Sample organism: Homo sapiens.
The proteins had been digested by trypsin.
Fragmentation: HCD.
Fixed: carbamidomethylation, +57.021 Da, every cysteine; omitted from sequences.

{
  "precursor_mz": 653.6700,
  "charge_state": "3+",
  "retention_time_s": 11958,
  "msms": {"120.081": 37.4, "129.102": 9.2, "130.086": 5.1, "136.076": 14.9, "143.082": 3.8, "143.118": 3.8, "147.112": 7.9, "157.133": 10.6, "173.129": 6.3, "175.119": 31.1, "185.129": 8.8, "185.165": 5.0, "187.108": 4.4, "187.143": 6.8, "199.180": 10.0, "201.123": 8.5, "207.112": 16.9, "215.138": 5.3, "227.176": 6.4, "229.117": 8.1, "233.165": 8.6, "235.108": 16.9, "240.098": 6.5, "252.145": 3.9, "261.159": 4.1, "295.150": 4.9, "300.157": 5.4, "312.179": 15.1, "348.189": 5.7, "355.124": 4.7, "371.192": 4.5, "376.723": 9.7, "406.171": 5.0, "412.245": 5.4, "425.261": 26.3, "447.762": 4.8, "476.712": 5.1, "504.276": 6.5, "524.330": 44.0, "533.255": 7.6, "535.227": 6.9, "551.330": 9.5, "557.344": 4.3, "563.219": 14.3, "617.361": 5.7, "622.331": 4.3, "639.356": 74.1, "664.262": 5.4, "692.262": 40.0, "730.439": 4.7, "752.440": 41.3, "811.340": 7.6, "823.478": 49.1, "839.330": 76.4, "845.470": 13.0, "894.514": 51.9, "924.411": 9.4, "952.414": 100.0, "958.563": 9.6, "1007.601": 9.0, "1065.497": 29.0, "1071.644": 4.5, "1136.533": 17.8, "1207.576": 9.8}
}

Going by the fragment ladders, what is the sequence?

With a charge of 3+, the precursor at m/z 653.6700 amounts to 1957.988 Da as a neutral molecule.

y series (read from the C-terminus; start 19.018, water plus a proton):
y1 175.119: +156.101 = R
y2 312.179: +137.060 = H
y3 425.261: +113.082 = L/I
y4 524.330: +99.069 = V
y5 639.356: +115.026 = D
y6 752.440: +113.084 = L/I
y7 823.478: +71.038 = A
y8 894.514: +71.036 = A
y9 1007.601: +113.087 = L/I
Subtract the last y ion from the whole peptide (MH+): 951.39 = an open gap

b ladder from the N-terminus, baseline proton = 1.007:
b? 240.098: +239.091 = an open gap
b? 355.124: +115.026 = D
b? 563.219: +208.095 = a gap that may be A + H (this step gives no order)
b? 692.262: +129.043 = E
b? 839.330: +147.068 = F
b? 952.414: +113.084 = L/I
b? 1065.497: +113.083 = L/I
b? 1136.533: +71.036 = A
b? 1207.576: +71.043 = A

Putting the steps together: {239.091}D{208.095}EFLLAALDVLHR. This is not a full sequence. Any L could be I.

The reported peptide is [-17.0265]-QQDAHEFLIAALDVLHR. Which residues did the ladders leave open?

[-17.0265]-QQ weighs 239.091, for the gap of 239.091.
AH weighs 208.096, for the gap of 208.095.
The peptide's calculated mass is 1958.001 Da.

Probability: 0.99
Identified fragments:
175.119 → y1
312.179 → y2
425.261 → y3
524.330 → y4
639.356 → y5
752.440 → y6
376.723 → y6^2
823.478 → y7
412.245 → y7^2
894.514 → y8
447.762 → y8^2
1007.601 → y9
240.098 → b2
355.124 → b3
563.219 → b5
692.262 → b6
839.330 → b7
952.414 → b8
476.712 → b8^2
1065.497 → b9
533.255 → b9^2
1136.533 → b10
1207.576 → b11
295.150 → y2-NH3
622.331 → y5-NH3
535.227 → a5
811.340 → a7
143.082 → int. AA
157.133 → int. IA-CO
185.129 → int. IA
199.180 → int. LI-CO
201.123 → int. LD-CO
227.176 → int. LI
229.117 → int. LD
233.165 → int. FL-CO
261.159 → int. FL
300.157 → int. ALD
371.192 → int. AALD
120.081 → F immonium